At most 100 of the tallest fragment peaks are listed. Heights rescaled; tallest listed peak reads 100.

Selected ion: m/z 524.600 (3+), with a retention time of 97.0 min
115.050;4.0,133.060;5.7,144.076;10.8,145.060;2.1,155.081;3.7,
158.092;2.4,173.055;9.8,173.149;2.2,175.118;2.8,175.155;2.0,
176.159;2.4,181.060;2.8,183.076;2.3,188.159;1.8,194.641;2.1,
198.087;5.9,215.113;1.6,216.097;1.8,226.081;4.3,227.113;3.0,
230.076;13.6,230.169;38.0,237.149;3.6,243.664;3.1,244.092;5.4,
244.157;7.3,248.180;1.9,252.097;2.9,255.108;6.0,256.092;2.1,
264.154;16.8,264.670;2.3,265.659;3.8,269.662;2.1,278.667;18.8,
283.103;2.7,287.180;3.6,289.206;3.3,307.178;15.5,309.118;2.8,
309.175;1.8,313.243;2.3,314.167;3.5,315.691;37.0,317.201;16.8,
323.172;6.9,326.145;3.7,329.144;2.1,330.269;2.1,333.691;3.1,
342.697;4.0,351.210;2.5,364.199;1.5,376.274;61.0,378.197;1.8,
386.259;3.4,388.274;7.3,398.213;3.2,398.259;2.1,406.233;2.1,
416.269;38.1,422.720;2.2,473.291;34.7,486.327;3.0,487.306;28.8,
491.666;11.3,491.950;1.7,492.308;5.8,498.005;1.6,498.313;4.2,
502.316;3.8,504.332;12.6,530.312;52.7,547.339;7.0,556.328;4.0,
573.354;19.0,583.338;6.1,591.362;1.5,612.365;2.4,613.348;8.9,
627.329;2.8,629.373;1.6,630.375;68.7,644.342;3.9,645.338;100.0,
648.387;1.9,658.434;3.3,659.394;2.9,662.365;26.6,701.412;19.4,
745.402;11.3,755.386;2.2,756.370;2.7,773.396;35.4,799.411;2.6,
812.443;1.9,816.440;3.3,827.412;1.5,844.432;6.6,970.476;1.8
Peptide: (+229.16)-SVGGDQAGS(+79.97)QK(+229.16) (very high, 99%)
Modified residues: a TMT 6/10/11-plex tag on the N-terminus, phosphorylation on S9 and a TMT 6/10/11-plex tag on K11
Elemental formula: C56[13C]8H109N16[15N]2O25P
Cleavages seen: 9 of 10
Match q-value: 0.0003
Protein: TmcB/TmcC TPR repeats domain-containing protein (CHLRE_01g003950v5, A0A2K3E4X2)
Organism: Chlamydomonas reinhardtii
Neutral mass: 1570.778 Da
Interpreted peaks:
b5 645.338
y4-H3PO4 630.375
y1 376.274
b4 530.312
b2 416.269
whole tag 230.169
y4-H3PO4++ 315.691
b6 773.396
b3 473.291
y2-NH3 487.306
y5-H3PO4 701.412
y3-H3PO4 573.354
b1 317.201
int. GGD 230.076
y2 504.332
a6 745.402
int. GD 173.055
a2 388.274
y2-NH3++ 244.157
b7 844.432
int. DQ 244.092
int. GG 115.050
a4 502.316
y3-H3PO4++ 287.180
a7 816.440
a1 289.206
b5-H2O 627.329
b6-NH3 756.370
y5-H3PO4++ 351.210
b6-H2O 755.386
b2-H2O 398.259
int. GD-CO 145.060
int. VGGD 329.144
b9-H3PO4 970.476
int. DQ-CO 216.097
b7-NH3 827.412

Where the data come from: Taxonomy: Chlamydomonas reinhardtii. Sample details: method: TMT 6-plex, Q Exactive Plus. The proteins were cleaved with trypsin. The method of fragmentation was HCD.